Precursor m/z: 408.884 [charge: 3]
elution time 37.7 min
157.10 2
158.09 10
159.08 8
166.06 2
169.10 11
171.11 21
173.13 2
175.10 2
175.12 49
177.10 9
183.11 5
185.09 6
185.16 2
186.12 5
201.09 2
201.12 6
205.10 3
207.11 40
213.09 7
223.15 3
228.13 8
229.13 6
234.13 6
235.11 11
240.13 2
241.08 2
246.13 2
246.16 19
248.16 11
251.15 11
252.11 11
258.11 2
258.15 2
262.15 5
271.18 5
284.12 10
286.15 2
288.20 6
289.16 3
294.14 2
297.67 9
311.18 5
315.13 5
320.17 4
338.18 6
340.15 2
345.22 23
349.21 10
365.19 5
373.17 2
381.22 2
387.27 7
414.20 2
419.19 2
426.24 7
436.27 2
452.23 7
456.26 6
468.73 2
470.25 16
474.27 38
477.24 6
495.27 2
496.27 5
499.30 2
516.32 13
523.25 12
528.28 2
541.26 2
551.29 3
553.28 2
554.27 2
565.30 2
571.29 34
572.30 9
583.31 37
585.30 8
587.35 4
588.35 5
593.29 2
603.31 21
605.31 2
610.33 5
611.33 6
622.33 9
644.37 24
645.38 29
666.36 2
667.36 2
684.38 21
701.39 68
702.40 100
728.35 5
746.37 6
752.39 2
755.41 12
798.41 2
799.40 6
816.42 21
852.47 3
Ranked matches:
* SGIDPALTGTHR [99%]
PTMs: none; Molecular formula: C51H85N17O18; Calculated monoisotopic mass: 1223.6258 Da; Explained intensity: 23%; Bonds covered: 8 of 11; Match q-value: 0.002; Neutral mass: 1223.630 Da; Order not fixed by the main ion series: S1-I3, T10-H11
Assignments:
158.09 → y1-NH3
175.12 → y1
207.11 → y3++
240.13 → b3-H2O
258.15 → b3
284.12 → internal DPA
286.15 → y5++
373.17 → b4
470.25 → y4
523.25 → b6-H2O
541.26 → b6
553.28 → y5-H2O
554.27 → y5-NH3
571.29 → y5
666.36 → y6-H2O
667.36 → y6-NH3
684.38 → y6
755.41 → y7
852.47 → y8

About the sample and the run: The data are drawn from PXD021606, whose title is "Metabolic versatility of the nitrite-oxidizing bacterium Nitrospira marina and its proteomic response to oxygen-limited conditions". Source organism: Nitrospira marina Nb-295. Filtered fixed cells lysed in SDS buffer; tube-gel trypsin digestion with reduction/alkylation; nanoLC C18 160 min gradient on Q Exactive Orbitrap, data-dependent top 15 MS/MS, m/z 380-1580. Sample conditions: strain: Nb-295; material: cells. Digested with trypsin. Run on Q Exactive.